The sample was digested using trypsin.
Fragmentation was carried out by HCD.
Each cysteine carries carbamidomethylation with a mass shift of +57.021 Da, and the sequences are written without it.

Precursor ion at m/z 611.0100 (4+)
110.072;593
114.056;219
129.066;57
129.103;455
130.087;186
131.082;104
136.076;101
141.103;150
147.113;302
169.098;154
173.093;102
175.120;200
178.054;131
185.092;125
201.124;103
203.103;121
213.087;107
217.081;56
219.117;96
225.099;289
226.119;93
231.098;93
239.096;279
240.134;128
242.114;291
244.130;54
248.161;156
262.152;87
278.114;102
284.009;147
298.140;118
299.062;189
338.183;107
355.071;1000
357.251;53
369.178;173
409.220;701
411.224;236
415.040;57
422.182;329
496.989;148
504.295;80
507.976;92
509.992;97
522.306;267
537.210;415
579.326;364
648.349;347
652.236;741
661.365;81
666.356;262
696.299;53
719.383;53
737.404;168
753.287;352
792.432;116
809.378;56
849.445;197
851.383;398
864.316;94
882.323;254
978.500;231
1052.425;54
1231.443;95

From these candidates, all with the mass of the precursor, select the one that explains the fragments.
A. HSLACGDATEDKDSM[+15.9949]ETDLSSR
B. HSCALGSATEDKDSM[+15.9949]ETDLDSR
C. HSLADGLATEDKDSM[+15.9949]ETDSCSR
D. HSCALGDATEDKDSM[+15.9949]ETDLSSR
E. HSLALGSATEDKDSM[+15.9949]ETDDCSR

Choice E (HSLALGSATEDKDSM[+15.9949]ETDDCSR). Matched b and y fragment ions: 6 for A, 3 for B, 7 for C, 3 for D and 15 for E.

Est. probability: 99%
Fragment matches: y5 (652.236) | b4 (409.220) | Imm-H (110.072) | y4 (537.210) | b6 (579.326) | y6 (753.287) | b7-H2O (648.349) | y3 (422.182) | b2 (225.099) | b5 (522.306) | b7 (666.356) | y7 (882.323) | y1 (175.120) | b8 (737.404) | internal TE-CO (203.103) | b3 (338.183) | internal TE-H2O (213.087) | internal SL (201.124) | internal AT (173.093) | y7-H2O (864.316) | internal TE (231.098) | y2 (262.152) | b5-H2O (504.295) | internal TD (217.081) | internal DK (244.130) | y19++ (1052.425) | b8-H2O (719.383)